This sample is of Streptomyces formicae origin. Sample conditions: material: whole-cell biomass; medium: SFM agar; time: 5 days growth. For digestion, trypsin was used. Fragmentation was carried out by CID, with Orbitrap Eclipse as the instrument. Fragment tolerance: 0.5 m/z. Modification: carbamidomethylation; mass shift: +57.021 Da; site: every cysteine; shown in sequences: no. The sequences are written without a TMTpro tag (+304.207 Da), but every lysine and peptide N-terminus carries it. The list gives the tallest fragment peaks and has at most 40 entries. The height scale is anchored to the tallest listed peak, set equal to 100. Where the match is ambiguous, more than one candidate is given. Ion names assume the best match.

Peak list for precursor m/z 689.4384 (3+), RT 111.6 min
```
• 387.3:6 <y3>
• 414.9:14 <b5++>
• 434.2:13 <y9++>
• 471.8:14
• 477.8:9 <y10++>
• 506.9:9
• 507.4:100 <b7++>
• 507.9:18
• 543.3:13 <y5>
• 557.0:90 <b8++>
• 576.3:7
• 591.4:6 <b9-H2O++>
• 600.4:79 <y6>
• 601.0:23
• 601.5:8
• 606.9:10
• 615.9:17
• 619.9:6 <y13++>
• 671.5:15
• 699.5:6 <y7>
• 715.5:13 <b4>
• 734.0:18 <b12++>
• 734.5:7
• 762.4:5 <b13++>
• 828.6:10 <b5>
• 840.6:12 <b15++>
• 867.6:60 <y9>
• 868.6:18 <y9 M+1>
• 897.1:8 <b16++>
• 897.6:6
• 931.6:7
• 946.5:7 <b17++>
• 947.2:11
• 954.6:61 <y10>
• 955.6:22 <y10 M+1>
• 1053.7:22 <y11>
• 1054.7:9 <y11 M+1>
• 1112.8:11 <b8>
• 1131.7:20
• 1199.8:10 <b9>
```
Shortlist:
1. LALLLNAVSPAVGGVLVR 0.99
PTMs: only the fixed ones | Formula: C89[13C]7H169N23[15N]2O24 | Calculated monoisotopic mass: 2065.2948 Da | Error: -0.7 ppm | Backbone bonds with an ion: 11 of 17